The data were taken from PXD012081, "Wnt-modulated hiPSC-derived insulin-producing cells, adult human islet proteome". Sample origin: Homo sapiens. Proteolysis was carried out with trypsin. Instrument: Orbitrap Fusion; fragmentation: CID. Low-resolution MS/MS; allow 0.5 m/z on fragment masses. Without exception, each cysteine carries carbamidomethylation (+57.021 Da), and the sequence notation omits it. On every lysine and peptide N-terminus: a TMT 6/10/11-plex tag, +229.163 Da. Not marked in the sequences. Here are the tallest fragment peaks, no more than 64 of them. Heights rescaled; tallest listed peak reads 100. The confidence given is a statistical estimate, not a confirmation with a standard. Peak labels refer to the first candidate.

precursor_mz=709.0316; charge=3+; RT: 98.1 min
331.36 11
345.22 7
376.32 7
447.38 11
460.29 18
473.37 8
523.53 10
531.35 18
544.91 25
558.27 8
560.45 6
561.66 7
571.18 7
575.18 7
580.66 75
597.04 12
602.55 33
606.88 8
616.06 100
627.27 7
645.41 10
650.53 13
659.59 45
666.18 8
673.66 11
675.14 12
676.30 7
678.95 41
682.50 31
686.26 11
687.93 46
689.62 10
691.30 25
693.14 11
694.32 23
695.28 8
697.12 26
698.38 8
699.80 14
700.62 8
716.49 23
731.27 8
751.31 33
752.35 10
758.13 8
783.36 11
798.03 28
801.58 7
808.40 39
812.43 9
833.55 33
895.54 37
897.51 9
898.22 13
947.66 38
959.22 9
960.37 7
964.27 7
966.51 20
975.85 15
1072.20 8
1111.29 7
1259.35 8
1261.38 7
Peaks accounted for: 460.29 (y4); 531.35 (y5); 694.32 (y6); 751.31 (y7); 376.32 (y7^2+); 808.40 (y8); 895.54 (y9); 966.51 (y10); 602.55 (b4); 812.43 (b6); 580.66 (b9^2+); 616.06 (b10^2+); 659.59 (b11^2+); 687.93 (b12^2+); 716.49 (b13^2+); 798.03 (b14^2+); 833.55 (b15^2+); 947.66 (b17^2+); 606.88 (b10-H2O^2+); 650.53 (b11-H2O^2+); 678.95 (b12-H2O^2+); 473.37 (a3); 331.36 (b1 or y3); 898.22 (y18^2+ or b16^2+); 695.28 (y6 iso1); 752.35 (y7 iso1)
Peptide candidates:
  TGLTPLM[Oxidation]EAASGGYAEVGR, very strong, 99%
Formula: C88[13C]4H150N23[15N]O31S
Precursor mass error: +0.3 ppm
Bond coverage: 10 of 18